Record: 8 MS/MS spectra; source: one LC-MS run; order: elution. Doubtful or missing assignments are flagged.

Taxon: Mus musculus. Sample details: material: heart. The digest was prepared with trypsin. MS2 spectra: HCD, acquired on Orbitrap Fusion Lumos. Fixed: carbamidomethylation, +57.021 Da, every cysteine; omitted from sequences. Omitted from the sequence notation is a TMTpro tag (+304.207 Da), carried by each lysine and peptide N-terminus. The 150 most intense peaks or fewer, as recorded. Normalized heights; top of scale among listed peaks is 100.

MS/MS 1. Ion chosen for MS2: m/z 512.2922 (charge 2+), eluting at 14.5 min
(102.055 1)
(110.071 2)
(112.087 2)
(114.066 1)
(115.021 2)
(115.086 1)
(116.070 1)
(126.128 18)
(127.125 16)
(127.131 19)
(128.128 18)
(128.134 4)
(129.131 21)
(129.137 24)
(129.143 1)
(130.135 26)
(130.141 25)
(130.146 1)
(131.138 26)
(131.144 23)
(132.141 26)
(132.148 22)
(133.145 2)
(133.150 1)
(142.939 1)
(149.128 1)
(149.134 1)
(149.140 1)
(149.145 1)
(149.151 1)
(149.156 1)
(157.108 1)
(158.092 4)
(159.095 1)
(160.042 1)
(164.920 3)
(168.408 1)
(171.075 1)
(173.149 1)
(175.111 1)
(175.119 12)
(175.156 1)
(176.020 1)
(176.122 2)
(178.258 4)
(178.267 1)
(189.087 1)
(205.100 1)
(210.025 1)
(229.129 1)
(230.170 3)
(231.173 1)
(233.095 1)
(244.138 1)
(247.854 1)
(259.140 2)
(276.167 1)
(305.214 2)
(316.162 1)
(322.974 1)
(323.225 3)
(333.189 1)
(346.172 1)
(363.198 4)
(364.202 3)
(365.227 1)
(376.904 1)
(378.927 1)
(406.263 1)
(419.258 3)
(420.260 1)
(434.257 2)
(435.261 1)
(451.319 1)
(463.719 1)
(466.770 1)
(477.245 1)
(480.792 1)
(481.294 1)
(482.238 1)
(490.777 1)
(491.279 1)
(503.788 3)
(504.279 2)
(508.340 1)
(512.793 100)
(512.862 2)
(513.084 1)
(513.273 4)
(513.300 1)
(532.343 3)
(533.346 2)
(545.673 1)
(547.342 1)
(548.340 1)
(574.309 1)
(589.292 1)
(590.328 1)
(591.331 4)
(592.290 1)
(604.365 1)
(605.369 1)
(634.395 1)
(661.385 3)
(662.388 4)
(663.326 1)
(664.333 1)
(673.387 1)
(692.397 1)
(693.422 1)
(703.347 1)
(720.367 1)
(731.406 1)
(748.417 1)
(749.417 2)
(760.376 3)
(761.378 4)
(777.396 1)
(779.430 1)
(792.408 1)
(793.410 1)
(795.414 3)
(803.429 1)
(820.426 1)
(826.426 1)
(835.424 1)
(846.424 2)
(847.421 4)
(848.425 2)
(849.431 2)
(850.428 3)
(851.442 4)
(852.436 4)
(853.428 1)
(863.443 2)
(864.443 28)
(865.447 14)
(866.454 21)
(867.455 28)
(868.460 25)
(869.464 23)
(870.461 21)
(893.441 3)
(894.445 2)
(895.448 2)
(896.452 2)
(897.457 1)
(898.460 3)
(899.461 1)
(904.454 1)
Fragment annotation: 175.119 y1 | 333.189 y3 | 477.245 y5 | 590.328 y6 | 434.257 b1 | 547.342 b2 | 604.365 b3 | 157.108 y1-H2O | 158.092 y1-NH3 | 229.129 y2-NH3 | 316.162 y3-NH3 | 673.387 b4-H2O | 406.263 a1 | 102.055 imm(E) | 112.087 imm(R-NH3) | 305.214 tag ion | 126.128 reporter | 127.125 reporter | 127.131 reporter | 128.128 reporter | 128.134 reporter | 129.131 reporter | 129.137 reporter | 129.143 reporter | 130.135 reporter | 130.141 reporter | 130.146 reporter | 131.138 reporter | 131.144 reporter | 132.141 reporter | 132.148 reporter | 133.145 reporter | 133.150 reporter | 159.095 y1-NH3 M+1 | 176.122 y1 M+1 | 435.261 b1 M+1
Proposed peptides: {"ELGSSAR": "very low"}
Observed mass: 1022.570 Da

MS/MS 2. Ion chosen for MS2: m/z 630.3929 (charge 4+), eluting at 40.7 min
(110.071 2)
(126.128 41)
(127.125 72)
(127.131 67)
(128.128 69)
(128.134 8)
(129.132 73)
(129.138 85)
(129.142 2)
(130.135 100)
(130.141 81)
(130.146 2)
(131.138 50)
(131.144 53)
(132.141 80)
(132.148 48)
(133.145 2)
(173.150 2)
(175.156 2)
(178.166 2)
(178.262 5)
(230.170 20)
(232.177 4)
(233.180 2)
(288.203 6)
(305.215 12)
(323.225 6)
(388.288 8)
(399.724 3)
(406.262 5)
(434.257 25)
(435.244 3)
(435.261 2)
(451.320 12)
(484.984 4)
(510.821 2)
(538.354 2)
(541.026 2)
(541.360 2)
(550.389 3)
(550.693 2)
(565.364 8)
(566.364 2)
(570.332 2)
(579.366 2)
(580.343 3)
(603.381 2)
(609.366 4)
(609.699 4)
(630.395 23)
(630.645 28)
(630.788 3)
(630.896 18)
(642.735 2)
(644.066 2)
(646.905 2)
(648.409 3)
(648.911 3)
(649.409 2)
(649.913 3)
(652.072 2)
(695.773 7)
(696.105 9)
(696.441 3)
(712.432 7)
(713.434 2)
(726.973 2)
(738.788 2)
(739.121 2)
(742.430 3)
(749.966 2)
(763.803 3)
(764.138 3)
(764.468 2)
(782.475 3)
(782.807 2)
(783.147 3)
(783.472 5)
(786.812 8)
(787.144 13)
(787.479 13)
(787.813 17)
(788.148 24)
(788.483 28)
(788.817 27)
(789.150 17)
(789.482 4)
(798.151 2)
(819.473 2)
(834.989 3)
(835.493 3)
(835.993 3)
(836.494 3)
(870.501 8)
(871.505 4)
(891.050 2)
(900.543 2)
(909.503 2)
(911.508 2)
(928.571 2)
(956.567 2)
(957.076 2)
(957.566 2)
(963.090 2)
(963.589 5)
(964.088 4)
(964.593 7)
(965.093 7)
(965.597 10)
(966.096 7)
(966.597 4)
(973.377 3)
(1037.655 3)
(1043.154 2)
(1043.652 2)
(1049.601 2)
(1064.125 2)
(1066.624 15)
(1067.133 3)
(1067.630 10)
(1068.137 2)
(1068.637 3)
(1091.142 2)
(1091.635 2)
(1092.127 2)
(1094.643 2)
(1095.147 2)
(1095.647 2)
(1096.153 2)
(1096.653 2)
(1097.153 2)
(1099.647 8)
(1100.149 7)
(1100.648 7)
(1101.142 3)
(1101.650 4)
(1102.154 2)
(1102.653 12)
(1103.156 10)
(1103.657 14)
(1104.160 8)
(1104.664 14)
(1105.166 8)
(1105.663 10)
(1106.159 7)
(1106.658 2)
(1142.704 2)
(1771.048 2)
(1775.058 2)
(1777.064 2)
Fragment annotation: nothing assigned
Proposed peptides: no peptide assigned
Observed mass: 2517.542 Da

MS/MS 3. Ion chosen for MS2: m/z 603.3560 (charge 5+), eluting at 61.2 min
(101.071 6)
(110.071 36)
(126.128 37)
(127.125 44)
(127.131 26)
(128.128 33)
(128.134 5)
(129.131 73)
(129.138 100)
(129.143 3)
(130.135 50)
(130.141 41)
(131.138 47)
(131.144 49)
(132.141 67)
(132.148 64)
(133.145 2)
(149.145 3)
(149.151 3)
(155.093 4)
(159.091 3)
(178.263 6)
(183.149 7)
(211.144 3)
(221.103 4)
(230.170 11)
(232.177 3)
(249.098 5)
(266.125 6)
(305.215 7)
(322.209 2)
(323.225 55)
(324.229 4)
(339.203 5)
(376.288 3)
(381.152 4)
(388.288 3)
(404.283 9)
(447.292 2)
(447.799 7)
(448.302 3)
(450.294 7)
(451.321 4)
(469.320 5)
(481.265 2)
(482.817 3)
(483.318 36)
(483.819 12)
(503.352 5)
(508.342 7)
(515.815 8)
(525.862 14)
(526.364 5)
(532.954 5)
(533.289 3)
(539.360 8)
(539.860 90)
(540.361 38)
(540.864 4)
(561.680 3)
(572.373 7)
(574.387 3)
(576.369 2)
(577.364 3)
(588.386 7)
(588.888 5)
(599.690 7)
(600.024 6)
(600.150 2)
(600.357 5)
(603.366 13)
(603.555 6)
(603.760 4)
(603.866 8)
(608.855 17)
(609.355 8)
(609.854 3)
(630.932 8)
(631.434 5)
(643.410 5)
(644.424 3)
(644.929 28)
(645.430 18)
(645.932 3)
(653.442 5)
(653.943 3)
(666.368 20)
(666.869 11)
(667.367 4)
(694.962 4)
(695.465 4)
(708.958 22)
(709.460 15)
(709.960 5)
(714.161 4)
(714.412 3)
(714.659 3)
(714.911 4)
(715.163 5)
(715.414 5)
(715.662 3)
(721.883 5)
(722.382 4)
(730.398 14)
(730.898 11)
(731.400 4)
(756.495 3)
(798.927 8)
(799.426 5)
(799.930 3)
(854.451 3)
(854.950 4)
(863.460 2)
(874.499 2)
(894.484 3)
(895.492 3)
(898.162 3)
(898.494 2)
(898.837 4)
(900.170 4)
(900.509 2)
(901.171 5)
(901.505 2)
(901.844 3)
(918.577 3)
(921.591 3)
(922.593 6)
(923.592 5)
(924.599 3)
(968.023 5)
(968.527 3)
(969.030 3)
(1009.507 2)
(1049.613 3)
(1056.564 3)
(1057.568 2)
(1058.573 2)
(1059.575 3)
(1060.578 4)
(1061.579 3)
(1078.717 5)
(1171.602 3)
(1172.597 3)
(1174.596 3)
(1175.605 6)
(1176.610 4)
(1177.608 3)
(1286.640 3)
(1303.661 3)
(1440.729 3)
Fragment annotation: nothing assigned
Proposed peptides: no peptide assigned
Observed mass: 3011.744 Da

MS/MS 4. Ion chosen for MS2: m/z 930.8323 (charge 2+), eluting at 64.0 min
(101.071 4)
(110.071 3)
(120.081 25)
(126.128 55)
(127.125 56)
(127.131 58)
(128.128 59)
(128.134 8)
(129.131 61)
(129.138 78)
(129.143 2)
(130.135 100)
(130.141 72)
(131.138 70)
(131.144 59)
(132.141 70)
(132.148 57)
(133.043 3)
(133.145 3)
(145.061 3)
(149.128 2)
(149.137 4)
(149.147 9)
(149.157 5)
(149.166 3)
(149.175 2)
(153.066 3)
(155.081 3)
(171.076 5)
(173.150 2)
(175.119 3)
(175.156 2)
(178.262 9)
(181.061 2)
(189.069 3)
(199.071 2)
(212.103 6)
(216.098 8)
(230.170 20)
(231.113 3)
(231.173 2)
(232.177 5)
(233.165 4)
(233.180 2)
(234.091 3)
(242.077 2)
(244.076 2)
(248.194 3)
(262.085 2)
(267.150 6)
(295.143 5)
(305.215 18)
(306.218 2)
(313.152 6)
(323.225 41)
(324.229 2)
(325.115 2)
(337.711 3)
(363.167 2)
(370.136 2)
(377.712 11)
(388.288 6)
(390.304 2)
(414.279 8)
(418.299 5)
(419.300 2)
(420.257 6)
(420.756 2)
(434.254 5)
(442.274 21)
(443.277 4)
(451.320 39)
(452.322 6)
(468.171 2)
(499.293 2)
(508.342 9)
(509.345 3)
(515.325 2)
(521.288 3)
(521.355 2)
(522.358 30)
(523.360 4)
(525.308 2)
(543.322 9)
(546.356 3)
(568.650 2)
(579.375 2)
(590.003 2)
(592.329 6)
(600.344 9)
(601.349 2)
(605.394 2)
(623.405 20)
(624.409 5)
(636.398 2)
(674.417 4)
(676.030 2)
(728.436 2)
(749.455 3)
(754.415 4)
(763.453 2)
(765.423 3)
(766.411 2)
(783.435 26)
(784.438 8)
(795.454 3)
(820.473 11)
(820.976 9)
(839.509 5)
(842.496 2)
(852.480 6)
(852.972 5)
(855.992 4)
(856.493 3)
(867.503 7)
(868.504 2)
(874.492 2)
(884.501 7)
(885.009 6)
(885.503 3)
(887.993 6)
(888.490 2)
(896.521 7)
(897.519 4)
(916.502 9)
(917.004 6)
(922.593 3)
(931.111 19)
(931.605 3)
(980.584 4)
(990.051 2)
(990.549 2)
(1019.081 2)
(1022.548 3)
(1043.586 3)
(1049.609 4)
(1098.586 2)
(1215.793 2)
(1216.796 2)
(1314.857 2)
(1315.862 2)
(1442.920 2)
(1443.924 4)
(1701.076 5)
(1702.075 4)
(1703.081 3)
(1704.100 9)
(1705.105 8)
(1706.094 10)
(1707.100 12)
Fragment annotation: nothing assigned
Proposed peptides: none found
Observed mass: 1859.650 Da

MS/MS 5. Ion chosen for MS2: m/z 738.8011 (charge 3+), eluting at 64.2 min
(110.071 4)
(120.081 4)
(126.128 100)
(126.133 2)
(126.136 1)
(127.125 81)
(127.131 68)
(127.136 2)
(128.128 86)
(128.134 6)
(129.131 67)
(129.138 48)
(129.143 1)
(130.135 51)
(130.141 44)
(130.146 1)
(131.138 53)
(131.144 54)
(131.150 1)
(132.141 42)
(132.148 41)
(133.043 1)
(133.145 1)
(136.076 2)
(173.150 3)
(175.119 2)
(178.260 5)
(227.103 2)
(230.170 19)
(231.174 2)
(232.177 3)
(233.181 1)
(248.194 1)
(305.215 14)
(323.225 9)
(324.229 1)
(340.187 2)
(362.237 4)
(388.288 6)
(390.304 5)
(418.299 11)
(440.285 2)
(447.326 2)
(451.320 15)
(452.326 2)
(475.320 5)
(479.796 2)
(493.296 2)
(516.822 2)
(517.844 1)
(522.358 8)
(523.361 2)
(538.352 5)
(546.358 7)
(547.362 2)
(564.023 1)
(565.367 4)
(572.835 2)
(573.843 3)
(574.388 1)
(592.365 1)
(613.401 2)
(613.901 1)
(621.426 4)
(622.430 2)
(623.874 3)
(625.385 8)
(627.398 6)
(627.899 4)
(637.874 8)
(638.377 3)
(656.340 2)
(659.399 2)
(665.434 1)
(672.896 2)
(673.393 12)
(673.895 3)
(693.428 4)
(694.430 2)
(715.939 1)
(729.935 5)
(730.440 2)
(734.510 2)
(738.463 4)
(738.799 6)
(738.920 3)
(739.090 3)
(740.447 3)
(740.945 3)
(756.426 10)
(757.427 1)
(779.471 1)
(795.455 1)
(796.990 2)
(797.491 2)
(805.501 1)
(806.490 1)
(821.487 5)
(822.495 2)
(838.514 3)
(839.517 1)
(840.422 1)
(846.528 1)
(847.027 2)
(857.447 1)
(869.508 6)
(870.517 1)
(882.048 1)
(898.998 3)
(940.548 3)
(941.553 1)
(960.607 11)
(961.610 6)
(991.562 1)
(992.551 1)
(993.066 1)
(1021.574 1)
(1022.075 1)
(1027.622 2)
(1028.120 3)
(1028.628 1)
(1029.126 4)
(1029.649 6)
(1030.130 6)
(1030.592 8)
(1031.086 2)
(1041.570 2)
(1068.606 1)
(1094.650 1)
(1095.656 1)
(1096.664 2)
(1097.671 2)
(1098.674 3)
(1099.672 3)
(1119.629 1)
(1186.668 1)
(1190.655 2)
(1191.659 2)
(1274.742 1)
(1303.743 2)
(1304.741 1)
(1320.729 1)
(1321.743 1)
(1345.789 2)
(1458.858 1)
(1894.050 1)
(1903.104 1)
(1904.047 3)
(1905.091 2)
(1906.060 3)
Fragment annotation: nothing assigned
Proposed peptides: no confident match
Observed mass: 2213.381 Da
Some peaks fit a peptide that may have been co-isolated: GIAFQKPEIVAK, charge 3, m/z 738.47; its peaks: 451.320 y1 | 475.320 b2 | 522.358 y2 | 546.358 b3 | 621.426 y3 | 693.428 b4 | 734.510 y4 | 821.487 b5 | 960.607 y6

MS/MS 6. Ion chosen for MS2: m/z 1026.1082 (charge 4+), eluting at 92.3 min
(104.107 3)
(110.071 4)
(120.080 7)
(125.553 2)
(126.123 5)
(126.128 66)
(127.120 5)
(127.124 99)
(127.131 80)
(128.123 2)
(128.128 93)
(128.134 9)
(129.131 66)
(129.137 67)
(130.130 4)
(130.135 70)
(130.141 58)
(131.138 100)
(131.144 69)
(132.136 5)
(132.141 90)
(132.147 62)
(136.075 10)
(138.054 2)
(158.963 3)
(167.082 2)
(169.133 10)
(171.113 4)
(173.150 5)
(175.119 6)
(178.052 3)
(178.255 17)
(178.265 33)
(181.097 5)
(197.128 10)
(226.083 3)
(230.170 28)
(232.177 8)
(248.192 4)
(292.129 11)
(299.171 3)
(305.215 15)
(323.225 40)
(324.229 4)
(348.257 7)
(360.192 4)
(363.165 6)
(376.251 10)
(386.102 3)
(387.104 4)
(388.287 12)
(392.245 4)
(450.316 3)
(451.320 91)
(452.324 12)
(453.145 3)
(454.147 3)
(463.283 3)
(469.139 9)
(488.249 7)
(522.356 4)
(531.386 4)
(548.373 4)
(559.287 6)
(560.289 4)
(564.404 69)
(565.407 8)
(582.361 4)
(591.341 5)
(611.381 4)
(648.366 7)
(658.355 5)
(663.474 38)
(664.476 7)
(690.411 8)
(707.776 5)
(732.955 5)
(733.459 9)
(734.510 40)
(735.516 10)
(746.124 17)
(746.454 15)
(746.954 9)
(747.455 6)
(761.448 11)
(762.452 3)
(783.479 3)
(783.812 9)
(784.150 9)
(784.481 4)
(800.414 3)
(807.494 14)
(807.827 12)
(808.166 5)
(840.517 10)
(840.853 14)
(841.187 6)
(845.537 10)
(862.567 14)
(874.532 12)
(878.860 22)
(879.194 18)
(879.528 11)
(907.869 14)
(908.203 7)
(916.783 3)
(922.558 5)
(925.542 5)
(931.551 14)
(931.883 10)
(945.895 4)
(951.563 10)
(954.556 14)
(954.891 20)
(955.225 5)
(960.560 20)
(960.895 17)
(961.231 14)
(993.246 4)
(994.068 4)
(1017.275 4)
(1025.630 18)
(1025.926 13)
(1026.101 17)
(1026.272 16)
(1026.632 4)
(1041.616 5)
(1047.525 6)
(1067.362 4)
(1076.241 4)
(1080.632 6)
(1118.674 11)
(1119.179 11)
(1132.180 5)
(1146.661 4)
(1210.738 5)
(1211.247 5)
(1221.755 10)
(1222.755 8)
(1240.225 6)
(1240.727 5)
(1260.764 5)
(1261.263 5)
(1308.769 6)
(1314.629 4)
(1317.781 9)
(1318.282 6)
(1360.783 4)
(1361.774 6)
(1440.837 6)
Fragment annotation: nothing assigned
Proposed peptides: unidentified
Observed mass: 4100.404 Da

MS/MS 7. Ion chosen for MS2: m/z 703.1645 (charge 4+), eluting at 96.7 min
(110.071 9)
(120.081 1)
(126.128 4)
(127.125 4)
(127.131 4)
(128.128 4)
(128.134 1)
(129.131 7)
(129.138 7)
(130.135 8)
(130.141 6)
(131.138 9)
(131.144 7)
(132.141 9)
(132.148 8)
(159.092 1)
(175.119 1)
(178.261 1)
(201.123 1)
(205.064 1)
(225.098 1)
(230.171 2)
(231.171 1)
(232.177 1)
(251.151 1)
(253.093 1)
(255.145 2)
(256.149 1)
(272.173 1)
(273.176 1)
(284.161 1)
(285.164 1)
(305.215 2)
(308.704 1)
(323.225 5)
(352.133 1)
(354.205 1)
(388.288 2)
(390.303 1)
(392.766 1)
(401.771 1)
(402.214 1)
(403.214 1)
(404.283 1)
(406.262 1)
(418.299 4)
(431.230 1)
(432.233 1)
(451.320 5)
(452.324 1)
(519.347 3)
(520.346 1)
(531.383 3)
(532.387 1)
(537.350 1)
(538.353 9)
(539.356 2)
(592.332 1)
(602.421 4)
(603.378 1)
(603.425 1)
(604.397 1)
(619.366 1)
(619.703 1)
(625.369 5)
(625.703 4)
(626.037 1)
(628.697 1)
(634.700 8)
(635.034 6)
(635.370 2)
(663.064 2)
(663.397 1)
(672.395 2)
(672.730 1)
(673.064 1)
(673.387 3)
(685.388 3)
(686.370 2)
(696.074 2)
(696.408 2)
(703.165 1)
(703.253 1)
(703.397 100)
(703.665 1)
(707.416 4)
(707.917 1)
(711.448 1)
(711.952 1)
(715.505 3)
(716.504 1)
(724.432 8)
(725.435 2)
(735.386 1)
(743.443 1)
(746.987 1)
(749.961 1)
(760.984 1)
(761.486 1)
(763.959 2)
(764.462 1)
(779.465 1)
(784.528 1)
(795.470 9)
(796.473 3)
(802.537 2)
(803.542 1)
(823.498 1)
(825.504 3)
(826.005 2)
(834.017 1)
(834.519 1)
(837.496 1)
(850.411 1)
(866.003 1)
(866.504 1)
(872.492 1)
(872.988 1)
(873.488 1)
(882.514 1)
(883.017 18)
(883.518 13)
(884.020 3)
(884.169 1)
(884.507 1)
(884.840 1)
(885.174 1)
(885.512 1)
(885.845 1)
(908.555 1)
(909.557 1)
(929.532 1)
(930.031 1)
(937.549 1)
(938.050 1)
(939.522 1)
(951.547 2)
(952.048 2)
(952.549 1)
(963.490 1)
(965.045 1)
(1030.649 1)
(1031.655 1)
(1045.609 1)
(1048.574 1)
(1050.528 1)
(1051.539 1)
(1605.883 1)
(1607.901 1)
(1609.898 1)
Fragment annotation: nothing assigned
Proposed peptides: unassigned
Observed mass: 2808.629 Da

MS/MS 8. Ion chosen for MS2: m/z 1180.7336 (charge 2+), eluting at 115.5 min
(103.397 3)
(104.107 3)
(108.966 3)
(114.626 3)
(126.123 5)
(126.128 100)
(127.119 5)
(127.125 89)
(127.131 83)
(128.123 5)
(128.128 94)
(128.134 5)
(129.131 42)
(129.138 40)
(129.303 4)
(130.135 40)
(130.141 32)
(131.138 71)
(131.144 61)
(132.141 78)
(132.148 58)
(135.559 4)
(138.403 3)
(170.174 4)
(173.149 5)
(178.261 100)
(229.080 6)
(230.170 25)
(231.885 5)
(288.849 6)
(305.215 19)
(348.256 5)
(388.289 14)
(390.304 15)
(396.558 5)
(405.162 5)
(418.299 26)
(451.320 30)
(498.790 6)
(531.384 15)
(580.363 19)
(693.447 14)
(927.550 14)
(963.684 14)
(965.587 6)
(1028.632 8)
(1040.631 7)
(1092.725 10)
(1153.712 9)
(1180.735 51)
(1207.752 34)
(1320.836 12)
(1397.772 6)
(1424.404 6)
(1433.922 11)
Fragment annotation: 451.320 y1 | 580.363 y2 | 693.447 y3 | 927.550 y5 | 1040.631 y6 | 1153.712 y7 | 418.299 b1 | 531.384 b2 | 963.684 b3 | 1092.725 b4 | 1207.752 b5 | 1320.836 b6 | 1433.922 b7 | 390.304 a1 | 1180.735 precursor 2+ | 305.215 tag ion | 126.123 reporter | 126.128 reporter | 127.119 reporter | 127.125 reporter | 127.131 reporter | 128.123 reporter | 128.128 reporter | 128.134 reporter | 129.131 reporter | 129.138 reporter | 130.135 reporter | 130.141 reporter | 131.138 reporter | 131.144 reporter | 132.141 reporter | 132.148 reporter
Proposed peptides: {"ILKEDILSFLEK": "very high"}
Precursor mass error: -0.9 ppm
Bonds covered: 10 of 11
Observed mass: 2359.453 Da